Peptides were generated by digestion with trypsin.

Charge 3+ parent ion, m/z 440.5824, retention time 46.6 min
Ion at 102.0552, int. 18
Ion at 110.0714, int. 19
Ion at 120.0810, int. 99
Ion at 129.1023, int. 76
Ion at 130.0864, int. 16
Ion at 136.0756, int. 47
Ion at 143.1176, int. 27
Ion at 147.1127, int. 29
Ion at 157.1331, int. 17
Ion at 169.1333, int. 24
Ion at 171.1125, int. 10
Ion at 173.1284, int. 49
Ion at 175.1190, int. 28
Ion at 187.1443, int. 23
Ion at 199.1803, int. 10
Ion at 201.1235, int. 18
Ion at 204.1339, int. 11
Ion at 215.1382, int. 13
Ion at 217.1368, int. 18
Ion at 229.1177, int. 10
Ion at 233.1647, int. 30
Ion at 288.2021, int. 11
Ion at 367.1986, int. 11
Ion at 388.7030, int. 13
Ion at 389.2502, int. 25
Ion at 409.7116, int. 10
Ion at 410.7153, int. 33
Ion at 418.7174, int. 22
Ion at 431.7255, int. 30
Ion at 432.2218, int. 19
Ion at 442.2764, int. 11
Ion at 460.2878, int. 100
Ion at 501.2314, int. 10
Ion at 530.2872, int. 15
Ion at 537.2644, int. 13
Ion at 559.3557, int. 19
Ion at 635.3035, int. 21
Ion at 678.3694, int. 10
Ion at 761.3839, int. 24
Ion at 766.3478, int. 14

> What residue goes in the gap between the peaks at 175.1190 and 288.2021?
Observed 113.0831, residue mass 113.0841, matched to leucine or isoleucine (L/I).

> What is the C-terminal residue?
Residue: arginine (R).

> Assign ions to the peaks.
175.1190 y1 +R; 288.2021 y2 +I; 460.2878 y4 +AT; 559.3557 y5 +V; 530.2872 y9(2+); 389.2502 b3 +FLK; 761.3839 b6 +ENE; 442.2764 y4-H2O; 233.1647 a2; 501.2314 int. KENE; 102.0552 E immonium; 120.0810 F immonium

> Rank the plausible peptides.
{"FLKENEVATIR": "99%"}

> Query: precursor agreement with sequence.
Calc. m/z 440.5821, error +0.7 ppm.

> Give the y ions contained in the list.
y1, y2, y4, y5 and y9.

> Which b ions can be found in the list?
b3 and b6.

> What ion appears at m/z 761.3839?
m/z 761.3839: b6, the first 6 residues (FLKENE), charge 1+.